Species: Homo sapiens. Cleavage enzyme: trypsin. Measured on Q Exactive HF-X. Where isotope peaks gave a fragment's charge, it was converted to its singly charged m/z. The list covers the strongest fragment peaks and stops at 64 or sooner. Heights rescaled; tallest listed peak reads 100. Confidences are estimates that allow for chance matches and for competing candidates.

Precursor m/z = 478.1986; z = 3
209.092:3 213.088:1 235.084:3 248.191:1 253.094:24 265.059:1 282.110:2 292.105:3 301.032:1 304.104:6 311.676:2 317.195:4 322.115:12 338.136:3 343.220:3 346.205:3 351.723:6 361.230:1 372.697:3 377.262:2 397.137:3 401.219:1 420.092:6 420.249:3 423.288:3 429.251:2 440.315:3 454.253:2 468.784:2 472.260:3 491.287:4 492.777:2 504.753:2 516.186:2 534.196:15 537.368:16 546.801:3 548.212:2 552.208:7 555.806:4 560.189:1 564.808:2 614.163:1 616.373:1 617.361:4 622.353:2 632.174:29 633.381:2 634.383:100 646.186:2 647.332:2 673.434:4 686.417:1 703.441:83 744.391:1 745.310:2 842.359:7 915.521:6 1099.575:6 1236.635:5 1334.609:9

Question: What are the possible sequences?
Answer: HDS[+79.9663]PDPS[+79.9663]PPR[+6.0201]R[+6.0201]
Estimated confidence: near certain
Other possibilities: nothing close

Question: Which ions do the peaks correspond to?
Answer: 213.088 internal PD, 235.084 b2-H2O, 253.094 b2, 265.059 internal S[+79.9663]P, 322.115 b3-H3PO4, 420.092 b3, 423.288 y3-NH3, 440.315 y3, 534.196 b5-H3PO4, 537.368 y4, 614.163 b5-H2O, 632.174 b5, 703.441 y6-H3PO4, 915.521 y8-H3PO4